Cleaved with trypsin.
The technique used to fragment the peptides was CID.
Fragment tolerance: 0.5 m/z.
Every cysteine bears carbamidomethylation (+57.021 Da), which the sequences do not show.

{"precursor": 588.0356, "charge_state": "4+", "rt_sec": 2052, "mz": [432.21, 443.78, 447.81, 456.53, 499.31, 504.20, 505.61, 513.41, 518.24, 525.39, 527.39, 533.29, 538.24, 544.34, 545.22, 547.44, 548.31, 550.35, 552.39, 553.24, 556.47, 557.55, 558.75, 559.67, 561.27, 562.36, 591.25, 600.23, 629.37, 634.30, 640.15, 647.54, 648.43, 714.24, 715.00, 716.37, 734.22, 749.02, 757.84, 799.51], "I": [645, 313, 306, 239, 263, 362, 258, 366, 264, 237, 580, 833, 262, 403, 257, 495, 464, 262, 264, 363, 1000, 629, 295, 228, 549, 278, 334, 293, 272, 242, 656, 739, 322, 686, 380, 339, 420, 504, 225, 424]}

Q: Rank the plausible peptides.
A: HHLHNADSISSIDSTSNTGSIR
Confidence in the match: 0.99

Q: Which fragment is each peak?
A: 432.21: y4 | 513.41: b9^2 | 525.39: b4 | 533.29: y5 | 600.23: b11^2 | 629.37: y6-18 | 714.24: b13^2 | 734.22: y7 | 757.84: b14^2

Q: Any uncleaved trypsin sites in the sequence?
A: Missed sites: 0.

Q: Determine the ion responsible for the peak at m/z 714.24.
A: m/z 714.24: b13^2, the first 13 residues (HHLHNADSISSID), charge 2+.

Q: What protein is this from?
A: Isoform PLD1B of Phospholipase D1 (Pld1, Q9Z280-2, Mus musculus), residues 569 to 590; the same sequence is also encoded elsewhere (other genes: 1).

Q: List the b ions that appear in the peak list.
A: b4, b9, b11, b13 and b14.